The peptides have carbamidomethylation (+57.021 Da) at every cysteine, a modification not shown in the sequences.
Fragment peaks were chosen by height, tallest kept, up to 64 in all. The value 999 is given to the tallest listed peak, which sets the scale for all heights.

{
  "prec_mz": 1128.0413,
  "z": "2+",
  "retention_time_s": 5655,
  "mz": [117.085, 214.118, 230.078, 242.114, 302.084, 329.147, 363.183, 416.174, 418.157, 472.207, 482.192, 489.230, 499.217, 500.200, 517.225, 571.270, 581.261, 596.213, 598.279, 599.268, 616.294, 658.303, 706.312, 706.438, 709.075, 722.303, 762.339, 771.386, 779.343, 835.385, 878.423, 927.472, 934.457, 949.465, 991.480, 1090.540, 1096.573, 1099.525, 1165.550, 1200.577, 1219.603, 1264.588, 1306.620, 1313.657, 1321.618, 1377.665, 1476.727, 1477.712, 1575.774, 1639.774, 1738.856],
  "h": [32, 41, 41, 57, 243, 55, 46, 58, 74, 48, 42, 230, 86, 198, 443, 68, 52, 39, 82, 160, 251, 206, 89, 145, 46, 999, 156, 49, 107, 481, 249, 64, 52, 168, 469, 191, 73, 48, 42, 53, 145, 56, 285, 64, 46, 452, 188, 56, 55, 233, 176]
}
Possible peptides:
* TSDNVVYVASEVGVLPM[Oxidation]DESK	secure, 99%
Mods: oxidation on M17; Monoisotopic mass: 2254.0675 Da; Precursor error: +0.2 ppm; Explained intensity: 85%; Bonds covered: 13 of 20; Measured neutral mass: 2254.068 Da
Identified fragments: 363.183 -> y3, 722.303 -> y6, 835.385 -> y7, 934.457 -> y8, 991.480 -> y9, 1090.540 -> y10, 1219.603 -> y11, 1306.620 -> y12, 1377.665 -> y13, 1476.727 -> y14, 1639.774 -> y15, 1738.856 -> y16, 418.157 -> b4, 517.225 -> b5, 616.294 -> b6, 779.343 -> b7, 878.423 -> b8, 949.465 -> b9, 1165.550 -> b11, 1264.588 -> b12, 1321.618 -> b13, 658.303 -> y6-CH4SO, 771.386 -> y7-CH4SO, 927.472 -> y9-CH4SO, 1313.657 -> y13-CH4SO, 499.217 -> b5-H2O, 500.200 -> b5-NH3, 598.279 -> b6-H2O, 599.268 -> b6-NH3, 762.339 -> b7-NH3, 489.230 -> a5, 214.118 -> NV internal, 230.078 -> DN internal, 329.147 -> DNV internal

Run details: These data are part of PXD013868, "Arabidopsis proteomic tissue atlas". organism=Arabidopsis thaliana. Sample conditions: strain: Columbia-0; genotype: wild type. For digestion, trypsin was used. Instrument and fragmentation method: Q Exactive HF, HCD.